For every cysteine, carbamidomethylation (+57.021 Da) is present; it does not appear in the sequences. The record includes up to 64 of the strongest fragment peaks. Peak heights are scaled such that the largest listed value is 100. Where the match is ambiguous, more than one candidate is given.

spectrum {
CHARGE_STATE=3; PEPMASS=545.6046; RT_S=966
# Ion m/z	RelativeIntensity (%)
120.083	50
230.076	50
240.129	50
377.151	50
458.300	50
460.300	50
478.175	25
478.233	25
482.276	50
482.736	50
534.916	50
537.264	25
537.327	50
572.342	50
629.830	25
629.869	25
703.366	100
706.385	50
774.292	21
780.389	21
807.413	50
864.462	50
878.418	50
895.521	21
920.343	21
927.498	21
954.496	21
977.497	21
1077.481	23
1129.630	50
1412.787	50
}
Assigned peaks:
- y7+, 895.521
- y9+ +AY, 1129.630
- y10++ +E, 629.830
- y11++ +F, 703.366
- b2+ +ND, 230.076
- b3+ +F, 377.151
- int. AYDK, 478.233
- Imm-F, 120.083
Top hit: NDFEAYDKIHNIR
Reliability: 0.90
Modifications: none
Molecular formula: C72H107N21O23
Precursor mass error: +4.3 ppm
Cleavages seen: 4 of 12
Neutral mass: 1633.792 Da
Residues whose order the peaks leave open: N1-D2, A5-Y6, D7-R13

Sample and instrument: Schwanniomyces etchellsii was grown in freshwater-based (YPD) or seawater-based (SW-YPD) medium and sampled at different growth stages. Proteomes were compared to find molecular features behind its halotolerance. Sample conditions: organism: Schwanniomyces etchellsii; strain: CECT 11406; material: yeast cells. The digesting enzyme was trypsin. The data come from TripleTOF 6600+.